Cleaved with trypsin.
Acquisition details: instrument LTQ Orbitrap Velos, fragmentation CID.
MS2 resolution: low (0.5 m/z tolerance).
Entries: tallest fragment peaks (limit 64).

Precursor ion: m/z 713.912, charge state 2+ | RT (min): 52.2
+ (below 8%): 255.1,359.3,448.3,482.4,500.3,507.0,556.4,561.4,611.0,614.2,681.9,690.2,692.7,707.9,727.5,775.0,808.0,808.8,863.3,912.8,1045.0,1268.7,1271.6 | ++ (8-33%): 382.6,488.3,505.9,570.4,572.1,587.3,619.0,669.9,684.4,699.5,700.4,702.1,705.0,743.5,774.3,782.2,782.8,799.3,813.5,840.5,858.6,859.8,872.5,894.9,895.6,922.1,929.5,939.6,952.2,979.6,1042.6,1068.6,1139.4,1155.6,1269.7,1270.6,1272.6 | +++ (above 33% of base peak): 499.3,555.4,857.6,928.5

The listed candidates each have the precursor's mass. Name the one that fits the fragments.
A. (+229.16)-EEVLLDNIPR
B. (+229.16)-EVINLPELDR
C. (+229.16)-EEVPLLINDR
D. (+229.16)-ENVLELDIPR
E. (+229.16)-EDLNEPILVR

Select A ((+229.16)-EEVLLDNIPR).

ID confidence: confident
Fragment annotation: b6 (928.5), y4 (499.3), precursor-H2O^2+ (705.0), b4 (700.4), b8 (1155.6), b3 (587.3), b2 (488.3), b7 (1042.6), y8 (939.6), b6 13C (929.5), y7 (840.5), y9 (1068.6), b5 (813.5), y4-NH3 (482.4), b1 (359.3), y4 13C (500.3), y2-NH3 (255.1), y5 (614.2), y6 (727.5)